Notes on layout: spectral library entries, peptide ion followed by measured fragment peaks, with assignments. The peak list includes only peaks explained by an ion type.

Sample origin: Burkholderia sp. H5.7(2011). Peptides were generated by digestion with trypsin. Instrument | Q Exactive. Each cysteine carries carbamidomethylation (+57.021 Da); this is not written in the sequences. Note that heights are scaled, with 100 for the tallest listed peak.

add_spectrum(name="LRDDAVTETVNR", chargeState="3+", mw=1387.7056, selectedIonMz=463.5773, ions=[
    (102.055, 10, "Imm-E"),
    (173.128, 5, "internal VT-CO"),
    (175.119, 22, "y1+"),
    (201.123, 9, "internal VT"),
    (203.103, 16, "internal TE-CO"),
    (231.098, 12, "internal TE"),
    (272.138, 11, "y2-NH3+"),
    (289.162, 18, "y2+"),
    (315.167, 4, "internal TVN"),
    (351.182, 4, "y6-H2O++"),
    (386.202, 4, "b7++"),
    (388.229, 25, "y3+"),
    (489.279, 75, "y4+"),
    (500.247, 48, "b4+"),
    (571.280, 100, "b5+"),
    (600.315, 16, "y5-H2O+"),
    (618.321, 42, "y5+"),
    (642.360, 28, "a6+"),
    (670.352, 56, "b6+"),
    (701.353, 13, "y6-H2O+"),
    (719.368, 57, "y6+"),
    (753.387, 14, "b7-H2O+"),
    (872.445, 4, "y8-NH3+")
])
Est. probability: 99%